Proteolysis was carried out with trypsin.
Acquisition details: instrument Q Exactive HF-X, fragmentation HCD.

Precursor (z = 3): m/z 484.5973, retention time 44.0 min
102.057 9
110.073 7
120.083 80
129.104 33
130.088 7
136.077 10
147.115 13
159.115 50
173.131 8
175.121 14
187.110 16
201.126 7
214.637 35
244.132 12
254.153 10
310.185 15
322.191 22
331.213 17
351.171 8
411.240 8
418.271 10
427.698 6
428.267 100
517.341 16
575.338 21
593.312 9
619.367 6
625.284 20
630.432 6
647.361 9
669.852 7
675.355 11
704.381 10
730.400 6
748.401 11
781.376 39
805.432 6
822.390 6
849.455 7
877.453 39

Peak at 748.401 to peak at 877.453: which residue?
The separation is 129.052, consistent with glutamate (E) at residue mass 129.043.

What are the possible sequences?
IDRYVTEFPGVR
ID confidence: firm, 99%

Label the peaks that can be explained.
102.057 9 imm(E)
110.073 7 none
120.083 80 imm(F)
129.104 33 none
130.088 7 none
136.077 10 imm(Y)
147.115 13 none
159.115 50 none
173.131 8 none
175.121 14 y1
187.110 16 none
201.126 7 a2
214.637 35 y4 2+
244.132 12 none
254.153 10 internal PGV
310.185 15 none
322.191 22 none
331.213 17 y3
351.171 8 none
411.240 8 y4-NH3
418.271 10 none
427.698 6 none
428.267 100 y4
517.341 16 none
575.338 21 y5
593.312 9 none
619.367 6 a5
625.284 20 none
630.432 6 none
647.361 9 b5
669.852 7 y11 2+
675.355 11 none
704.381 10 y6
730.400 6 b6-H2O
748.401 11 b6
781.376 39 none
805.432 6 y7
822.390 6 none
849.455 7 a7
877.453 39 b7
Likely also present: KFAGVGDM[+15.9949]IVATVK, 3+, precursor 484.61. Ions: y1 = 147.115; y4 = 418.271; y5 = 517.341; b7 = 675.355; b8 = 822.390